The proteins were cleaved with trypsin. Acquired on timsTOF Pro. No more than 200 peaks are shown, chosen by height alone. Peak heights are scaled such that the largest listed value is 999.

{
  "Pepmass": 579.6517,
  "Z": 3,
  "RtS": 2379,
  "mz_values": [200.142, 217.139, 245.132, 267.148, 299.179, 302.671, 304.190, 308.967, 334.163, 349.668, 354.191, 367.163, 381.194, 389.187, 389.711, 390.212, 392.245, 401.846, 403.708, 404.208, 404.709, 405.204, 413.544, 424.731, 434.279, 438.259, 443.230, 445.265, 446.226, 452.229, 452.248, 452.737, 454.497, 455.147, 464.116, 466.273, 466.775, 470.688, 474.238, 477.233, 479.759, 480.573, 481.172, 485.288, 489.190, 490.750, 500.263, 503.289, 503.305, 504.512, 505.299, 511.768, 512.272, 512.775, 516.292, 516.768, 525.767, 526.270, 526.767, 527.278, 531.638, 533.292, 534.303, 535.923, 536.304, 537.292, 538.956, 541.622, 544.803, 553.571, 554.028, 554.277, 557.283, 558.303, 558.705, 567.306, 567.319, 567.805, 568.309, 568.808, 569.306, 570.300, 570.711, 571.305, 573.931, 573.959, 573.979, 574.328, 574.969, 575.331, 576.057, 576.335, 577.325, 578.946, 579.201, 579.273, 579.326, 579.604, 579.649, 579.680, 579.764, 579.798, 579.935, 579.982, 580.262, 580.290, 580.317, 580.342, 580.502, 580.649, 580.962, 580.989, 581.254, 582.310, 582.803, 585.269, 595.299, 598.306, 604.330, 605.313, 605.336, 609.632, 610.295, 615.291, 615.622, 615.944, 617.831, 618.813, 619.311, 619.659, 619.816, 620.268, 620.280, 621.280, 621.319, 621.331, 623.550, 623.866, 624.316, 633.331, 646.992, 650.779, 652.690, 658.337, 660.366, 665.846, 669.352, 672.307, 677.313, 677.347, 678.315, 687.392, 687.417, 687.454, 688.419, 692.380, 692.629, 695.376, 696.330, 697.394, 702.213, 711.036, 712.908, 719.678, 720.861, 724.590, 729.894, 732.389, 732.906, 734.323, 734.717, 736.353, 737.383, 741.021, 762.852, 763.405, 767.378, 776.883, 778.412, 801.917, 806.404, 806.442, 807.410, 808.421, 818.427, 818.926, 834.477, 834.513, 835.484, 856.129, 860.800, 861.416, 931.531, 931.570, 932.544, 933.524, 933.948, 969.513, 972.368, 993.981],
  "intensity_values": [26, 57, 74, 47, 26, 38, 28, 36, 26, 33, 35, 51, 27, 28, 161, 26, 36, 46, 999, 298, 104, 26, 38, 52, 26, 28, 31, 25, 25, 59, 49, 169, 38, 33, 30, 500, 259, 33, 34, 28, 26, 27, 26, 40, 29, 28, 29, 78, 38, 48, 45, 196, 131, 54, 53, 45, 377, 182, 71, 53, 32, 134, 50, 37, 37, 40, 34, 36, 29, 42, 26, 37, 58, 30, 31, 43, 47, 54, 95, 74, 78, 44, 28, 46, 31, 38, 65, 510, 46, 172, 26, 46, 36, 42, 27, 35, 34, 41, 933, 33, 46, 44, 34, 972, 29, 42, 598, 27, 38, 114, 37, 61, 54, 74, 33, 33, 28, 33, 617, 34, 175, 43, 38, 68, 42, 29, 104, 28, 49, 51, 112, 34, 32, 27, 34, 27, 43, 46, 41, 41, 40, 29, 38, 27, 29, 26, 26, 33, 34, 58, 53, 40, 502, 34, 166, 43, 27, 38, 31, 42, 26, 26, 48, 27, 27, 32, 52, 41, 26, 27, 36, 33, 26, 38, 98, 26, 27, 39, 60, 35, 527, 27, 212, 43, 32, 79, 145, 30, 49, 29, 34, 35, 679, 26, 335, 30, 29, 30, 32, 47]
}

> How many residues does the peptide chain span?
Peptide length = 15 residues.

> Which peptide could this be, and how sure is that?
AARPHAW(ox)PFIASLQR
How sure: 0.90
Alternatives: nothing close

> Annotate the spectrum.
* 403.708 = b7²⁺
* 579.649 = precursor³⁺
* 931.531 = y8
* 604.330 = b6
* 806.404 = b7
* 574.328 = y5
* 687.417 = y6
* 466.273 = y8²⁺
* 525.767 = b9²⁺
* 404.208 = b7²⁺ isotope
* 466.775 = y8²⁺ isotope
* 807.410 = b7 isotope
* 526.270 = b9²⁺ isotope
* 605.336 = b6 isotope
* 575.331 = y5 isotope
* 688.419 = y6 isotope
* 834.477 = y7
* 533.292 = b5
* 404.709 = b7²⁺ 2nd isotope
* 617.831 = b11²⁺
* 503.289 = y4
* 582.310 = b10²⁺
* 526.767 = b9²⁺ 2nd isotope
* 573.979 = precursor-NH3³⁺
* 778.412 = a7
* 452.229 = b8²⁺
* 567.805 = y9²⁺ isotope
* 835.484 = y7 isotope
* 267.148 = b5²⁺
* 576.335 = a6
* 505.299 = a5
* 516.768 = b9-H2O²⁺
* 808.421 = b7 2nd isotope
* 567.306 = y9²⁺
* 485.288 = y4-H2O
* 302.671 = b6²⁺
* 443.230 = b8-H2O²⁺
* 558.303 = y9-H2O²⁺
* 299.179 = b3

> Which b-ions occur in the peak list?
b3, b5, b6, b7, b8, b9, b10 and b11.

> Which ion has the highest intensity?
The ion observed at m/z 403.708 is b7²⁺. It represents the first 7 residues (AARPHAW), charge 2+.

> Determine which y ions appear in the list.
y4, y5, y6, y7, y8 and y9.

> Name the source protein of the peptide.
Elastase, neutrophil expressed (ELANE, G3MWP1), residues 35 to 49.